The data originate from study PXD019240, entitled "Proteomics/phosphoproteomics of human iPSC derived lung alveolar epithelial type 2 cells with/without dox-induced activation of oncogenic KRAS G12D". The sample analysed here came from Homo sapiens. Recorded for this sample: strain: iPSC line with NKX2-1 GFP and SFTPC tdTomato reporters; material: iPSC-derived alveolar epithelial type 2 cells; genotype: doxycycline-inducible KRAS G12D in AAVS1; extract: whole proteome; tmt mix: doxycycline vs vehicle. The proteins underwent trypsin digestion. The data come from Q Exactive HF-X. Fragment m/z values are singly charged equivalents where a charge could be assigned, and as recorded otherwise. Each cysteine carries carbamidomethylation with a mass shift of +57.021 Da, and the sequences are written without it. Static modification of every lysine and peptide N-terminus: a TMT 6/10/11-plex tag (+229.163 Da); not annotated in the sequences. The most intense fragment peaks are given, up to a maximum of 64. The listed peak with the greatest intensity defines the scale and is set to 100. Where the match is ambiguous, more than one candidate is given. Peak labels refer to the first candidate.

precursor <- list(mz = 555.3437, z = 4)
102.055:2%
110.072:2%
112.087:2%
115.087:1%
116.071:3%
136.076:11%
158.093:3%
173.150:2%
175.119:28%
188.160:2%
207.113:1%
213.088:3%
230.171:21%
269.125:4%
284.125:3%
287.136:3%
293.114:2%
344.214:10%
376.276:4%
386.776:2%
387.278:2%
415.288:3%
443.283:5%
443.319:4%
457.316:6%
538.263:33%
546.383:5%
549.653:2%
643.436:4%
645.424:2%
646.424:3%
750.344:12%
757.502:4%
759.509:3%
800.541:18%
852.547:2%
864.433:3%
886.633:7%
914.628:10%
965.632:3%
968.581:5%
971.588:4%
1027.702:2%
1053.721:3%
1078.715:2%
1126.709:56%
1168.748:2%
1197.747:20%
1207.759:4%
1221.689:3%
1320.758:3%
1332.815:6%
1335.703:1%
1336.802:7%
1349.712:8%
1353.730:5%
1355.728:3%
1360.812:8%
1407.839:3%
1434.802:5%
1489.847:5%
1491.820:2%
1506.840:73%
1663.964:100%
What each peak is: y1 +K = 376.28; y3 +GI = 546.38; y4 +P = 643.44; b3 +HQK = 852.55; b4 +I = 965.63; b5 +I = 1078.72; b6 +E = 1207.76; b7 +E = 1336.80; b8 +A = 1407.84; immonium E = 102.06; immonium H = 110.07; whole tag = 230.17
Rank 1: HQKIIEEAPAPGIK (high)
Modified residues: only the fixed ones
Mass error: +0.1 ppm
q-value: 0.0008
From protein: Methylcrotonoyl-CoA carboxylase subunit alpha, mitochondrial (MCCC1, Q96RQ3)
Protein positions: 282-295
Species: Homo sapiens
Precursor neutral mass: 2217.346 Da
Stretches of unproven order: H1-K3, P9-A10, G12-I13